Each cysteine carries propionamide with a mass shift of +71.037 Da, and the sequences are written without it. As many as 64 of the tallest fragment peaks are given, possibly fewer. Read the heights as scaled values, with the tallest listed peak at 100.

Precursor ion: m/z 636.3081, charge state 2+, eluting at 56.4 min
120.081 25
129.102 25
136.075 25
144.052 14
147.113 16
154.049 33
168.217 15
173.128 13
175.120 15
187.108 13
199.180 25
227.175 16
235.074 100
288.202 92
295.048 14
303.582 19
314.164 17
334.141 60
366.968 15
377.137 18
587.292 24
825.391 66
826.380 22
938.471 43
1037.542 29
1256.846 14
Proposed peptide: SM[+15.9949]VLGYW[+15.9949]DIR [more likely than not]
Interpreted peaks: 175.120 -> y1 +R, 288.202 -> y2 +I, 825.391 -> y6, 938.471 -> y7 +L, 1037.542 -> y8 +V, 235.074 -> b2 +SM[+15.9949], 334.141 -> b3 +V, 587.292 -> y4-H2O, 136.075 -> imm. Y

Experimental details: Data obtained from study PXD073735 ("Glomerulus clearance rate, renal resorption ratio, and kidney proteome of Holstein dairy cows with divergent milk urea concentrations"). The sample under study is from Bos taurus. Recorded for this sample: strain: German Holstein; material: kidney cortex and medulla; medium: total mixed ration, 15% crude protein. Proteins were cut into peptides with trypsin. MS used: Q Exactive HF.